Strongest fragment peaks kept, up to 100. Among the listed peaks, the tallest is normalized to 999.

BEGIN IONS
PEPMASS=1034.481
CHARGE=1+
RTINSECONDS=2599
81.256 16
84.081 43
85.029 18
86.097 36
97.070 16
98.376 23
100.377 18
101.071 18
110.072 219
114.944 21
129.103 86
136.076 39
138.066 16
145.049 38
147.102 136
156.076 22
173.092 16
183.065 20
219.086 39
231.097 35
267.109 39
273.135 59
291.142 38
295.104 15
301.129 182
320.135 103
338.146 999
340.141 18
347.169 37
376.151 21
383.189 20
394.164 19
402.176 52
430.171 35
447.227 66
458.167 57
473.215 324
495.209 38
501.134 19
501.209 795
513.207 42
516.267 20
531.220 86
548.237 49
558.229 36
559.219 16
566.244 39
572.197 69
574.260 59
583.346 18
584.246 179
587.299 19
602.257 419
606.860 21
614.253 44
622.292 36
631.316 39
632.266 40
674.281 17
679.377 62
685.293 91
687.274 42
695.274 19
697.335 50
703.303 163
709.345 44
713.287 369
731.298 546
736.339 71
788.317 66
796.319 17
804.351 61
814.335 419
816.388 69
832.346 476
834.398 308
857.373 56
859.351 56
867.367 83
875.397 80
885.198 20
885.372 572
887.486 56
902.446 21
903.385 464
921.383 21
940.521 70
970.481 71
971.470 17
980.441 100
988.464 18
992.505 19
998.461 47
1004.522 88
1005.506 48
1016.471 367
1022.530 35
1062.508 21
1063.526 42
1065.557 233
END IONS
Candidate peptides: {"AEHYTETAL": 0.99}
Modifications: none; Formula: C45H67N11O17; Calculated monoisotopic mass: 1033.4716 Da; Matched intensity: 72%; Backbone bonds with an ion: 7 of 8; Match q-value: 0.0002; Stretches of unproven order: A1-E2
Fragment assignments: 697.335 = y6+, 834.398 = y7+, 338.146 = b3+, 501.209 = b4+, 602.257 = b5+, 731.298 = b6+, 832.346 = b7+, 903.385 = b8+, 516.267 = y5-H2O+, 816.388 = y7-H2O+, 584.246 = b5-H2O+, 713.287 = b6-H2O+, 814.335 = b7-H2O+, 885.372 = b8-H2O+, 173.092 = a2+, 473.215 = a4+, 574.260 = a5+, 703.303 = a6+, 804.351 = a7+, 1016.471 = precursor-H2O+, 231.097 = internal TE, 267.109 = internal EH, 273.135 = internal HY-CO, 301.129 = internal HY, 376.151 = internal YTE-H2O, 394.164 = internal YTE, 402.176 = internal HYT, 430.171 = internal EHY, 495.209 = internal YTET, 531.220 = internal EHYT, 86.097 = imm. L/I, 110.072 = imm. H, 136.076 = imm. Y

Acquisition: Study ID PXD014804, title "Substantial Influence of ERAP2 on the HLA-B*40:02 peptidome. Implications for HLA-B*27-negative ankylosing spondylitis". The specimen is from Homo sapiens. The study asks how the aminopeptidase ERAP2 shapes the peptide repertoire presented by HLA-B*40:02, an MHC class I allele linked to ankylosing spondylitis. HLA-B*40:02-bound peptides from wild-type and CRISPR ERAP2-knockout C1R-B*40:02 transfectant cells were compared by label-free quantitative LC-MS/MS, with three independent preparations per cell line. Sample conditions: strain: HMy2.C1R transfected with HLA-B*40:02; material: B lymphoblastoid cells; extract: HLA class I-bound peptides (W6/32 immunoaffinity, acid elution). Was there a digestion step? No, the peptides were measured without protease treatment. These are HCD spectra acquired on Q Exactive.